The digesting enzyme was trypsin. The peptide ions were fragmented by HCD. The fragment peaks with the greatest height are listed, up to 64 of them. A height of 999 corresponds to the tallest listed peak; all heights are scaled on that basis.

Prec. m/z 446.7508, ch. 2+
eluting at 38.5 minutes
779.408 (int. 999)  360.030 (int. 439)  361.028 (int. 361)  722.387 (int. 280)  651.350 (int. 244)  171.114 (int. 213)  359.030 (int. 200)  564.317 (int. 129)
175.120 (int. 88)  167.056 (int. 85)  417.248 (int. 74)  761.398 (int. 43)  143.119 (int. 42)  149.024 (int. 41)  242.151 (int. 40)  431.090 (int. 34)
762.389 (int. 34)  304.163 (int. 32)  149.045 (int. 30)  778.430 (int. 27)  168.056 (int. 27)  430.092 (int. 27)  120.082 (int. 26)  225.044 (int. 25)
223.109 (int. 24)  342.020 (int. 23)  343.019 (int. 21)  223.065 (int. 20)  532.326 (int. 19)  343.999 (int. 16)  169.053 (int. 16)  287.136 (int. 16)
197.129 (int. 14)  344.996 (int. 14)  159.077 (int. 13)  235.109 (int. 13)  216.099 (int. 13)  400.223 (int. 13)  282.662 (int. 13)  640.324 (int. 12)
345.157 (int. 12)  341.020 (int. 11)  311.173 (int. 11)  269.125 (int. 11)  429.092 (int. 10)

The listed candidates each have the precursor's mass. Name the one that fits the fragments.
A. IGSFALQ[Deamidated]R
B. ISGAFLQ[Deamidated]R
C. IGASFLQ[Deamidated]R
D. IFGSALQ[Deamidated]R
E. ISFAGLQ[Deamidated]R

Option C.

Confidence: 0.99
Explained peaks: 120.082 = F immonium, 143.119 = a2, 159.077 = int AS, 171.114 = b2, 175.120 = y1, 216.099 = int GAS, 235.109 = int SF, 242.151 = b3, 282.662 = y4++, 287.136 = y2-NH3, 304.163 = y2, 311.173 = b4-H2O, 400.223 = y3-NH3, 417.248 = y3, 564.317 = y4, 651.350 = y5, 722.387 = y6, 761.398 = y7-H2O, 762.389 = y7-NH3, 779.408 = y7